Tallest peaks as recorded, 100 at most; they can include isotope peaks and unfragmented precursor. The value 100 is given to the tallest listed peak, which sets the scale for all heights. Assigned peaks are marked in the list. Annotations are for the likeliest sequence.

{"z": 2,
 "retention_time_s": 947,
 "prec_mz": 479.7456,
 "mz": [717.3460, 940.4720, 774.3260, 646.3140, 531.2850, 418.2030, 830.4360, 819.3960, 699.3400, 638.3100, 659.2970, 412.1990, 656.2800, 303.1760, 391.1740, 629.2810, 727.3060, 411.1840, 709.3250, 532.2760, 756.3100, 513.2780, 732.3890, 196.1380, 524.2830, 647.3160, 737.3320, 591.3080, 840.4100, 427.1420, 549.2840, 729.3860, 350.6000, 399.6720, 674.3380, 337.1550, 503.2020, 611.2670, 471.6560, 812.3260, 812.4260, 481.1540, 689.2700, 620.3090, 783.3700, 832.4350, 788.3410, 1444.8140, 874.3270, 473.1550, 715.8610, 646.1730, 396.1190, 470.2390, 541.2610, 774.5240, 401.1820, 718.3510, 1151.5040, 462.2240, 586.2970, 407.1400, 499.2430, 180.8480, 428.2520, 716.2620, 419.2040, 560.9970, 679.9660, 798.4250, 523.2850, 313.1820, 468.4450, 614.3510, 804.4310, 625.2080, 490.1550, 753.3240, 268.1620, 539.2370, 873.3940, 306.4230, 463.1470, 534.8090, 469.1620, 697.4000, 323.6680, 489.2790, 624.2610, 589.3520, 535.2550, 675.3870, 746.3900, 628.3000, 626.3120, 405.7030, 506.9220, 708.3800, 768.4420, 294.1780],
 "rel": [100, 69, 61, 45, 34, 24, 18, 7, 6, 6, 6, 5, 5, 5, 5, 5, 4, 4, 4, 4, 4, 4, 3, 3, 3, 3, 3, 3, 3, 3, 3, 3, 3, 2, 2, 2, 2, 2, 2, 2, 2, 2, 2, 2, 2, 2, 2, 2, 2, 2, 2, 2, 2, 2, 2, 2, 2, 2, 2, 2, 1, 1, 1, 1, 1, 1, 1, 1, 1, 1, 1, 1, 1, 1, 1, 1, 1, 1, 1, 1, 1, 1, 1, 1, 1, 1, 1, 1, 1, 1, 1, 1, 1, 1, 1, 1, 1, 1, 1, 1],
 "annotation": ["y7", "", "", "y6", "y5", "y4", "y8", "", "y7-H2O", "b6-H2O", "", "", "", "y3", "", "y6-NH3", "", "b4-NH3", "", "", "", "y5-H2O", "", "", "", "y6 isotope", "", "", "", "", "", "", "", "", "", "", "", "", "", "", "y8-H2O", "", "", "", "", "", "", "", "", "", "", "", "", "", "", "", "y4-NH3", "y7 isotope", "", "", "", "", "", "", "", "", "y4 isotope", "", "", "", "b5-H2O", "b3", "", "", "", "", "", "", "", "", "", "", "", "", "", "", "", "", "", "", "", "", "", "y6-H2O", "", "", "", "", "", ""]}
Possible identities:
#1 QLADLDAGR (firm)
Modifications: none; Calculated monoisotopic mass: 957.4880 Da; Precursor error: -11.8 ppm; Explained intensity: 47%; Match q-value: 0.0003; Protein match: Alternative oxidase (PDIGIT_LOCUS8113, A0A9W4UIR3); Position in protein: 264-272; Species: Periconia digitata; Order taken from the database: A7-R9

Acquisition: Source organism: Periconia digitata. The proteins had been digested by trypsin. MS/MS acquired on timsTOF Pro.